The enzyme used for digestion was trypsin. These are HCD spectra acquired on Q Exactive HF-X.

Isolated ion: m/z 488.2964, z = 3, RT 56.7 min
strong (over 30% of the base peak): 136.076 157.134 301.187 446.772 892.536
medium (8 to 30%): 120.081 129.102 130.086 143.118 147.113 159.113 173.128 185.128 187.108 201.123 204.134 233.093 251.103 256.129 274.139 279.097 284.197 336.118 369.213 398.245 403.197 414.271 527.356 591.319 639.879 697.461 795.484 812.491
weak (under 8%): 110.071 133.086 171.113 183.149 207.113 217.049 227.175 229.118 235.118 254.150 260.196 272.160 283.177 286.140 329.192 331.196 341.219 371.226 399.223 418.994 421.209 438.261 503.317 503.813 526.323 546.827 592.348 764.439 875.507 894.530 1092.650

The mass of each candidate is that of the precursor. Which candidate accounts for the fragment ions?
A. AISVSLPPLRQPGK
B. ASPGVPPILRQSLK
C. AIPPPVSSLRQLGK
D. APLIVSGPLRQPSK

Answer: A, AISVSLPPLRQPGK.

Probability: 99%
Annotated peaks: 147.113 = y1, 204.134 = y2, 301.187 = y3, 795.484 = y7, 398.245 = y7^2+, 892.536 = y8, 446.772 = y8^2+, 503.317 = y9^2+, 1092.650 = y10, 546.827 = y10^2+, 639.879 = y12^2+, 185.128 = b2, 272.160 = b3, 371.226 = b4, 129.102 = y1-18, 130.086 = y1-17, 187.108 = y2-17, 283.177 = y3-18, 875.507 = y8-17, 438.261 = y8-17^2+, 254.150 = b3-18, 157.134 = a2, 173.128 = internal IS-28, 201.123 = internal IS, 256.129 = internal SVS-18, 274.139 = internal SVS